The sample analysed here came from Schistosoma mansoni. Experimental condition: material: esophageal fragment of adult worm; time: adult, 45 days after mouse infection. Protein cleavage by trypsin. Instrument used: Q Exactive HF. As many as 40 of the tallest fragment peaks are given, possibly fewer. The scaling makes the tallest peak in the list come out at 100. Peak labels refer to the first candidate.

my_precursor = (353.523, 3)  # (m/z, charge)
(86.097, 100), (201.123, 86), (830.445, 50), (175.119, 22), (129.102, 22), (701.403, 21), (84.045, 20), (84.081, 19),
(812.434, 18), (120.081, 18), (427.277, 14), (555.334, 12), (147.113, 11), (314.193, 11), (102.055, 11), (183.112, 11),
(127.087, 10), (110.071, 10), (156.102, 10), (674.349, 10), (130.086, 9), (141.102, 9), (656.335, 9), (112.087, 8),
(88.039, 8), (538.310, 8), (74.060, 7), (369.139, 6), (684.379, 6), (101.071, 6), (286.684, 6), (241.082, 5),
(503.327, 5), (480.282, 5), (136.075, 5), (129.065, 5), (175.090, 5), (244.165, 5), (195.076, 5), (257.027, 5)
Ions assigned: 175.119 y1 +R | 286.684 y4 2+ +QLR | 701.403 y5 +E | 830.445 y6 +E | 314.193 y2-NH3 | 427.277 y3-NH3 | 555.334 y4-NH3 | 684.379 y5-NH3 | 812.434 y6-H2O | 88.039 a1 | 201.123 a2 | 84.045 Imm-E-H2O | 86.097 Imm-L/I | 101.071 Imm-Q | 102.055 Imm-E | 112.087 Imm-R-NH3
Proposed peptides:
1. DLEEQLRR 0.99
Formula: C43H75N15O16 | Share of listed intensity explained: 65% | Bonds covered: 4 of 7 | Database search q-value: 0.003 | Neutral mass: 1057.547 Da | Order taken from the database: D1-L2, Q5-R7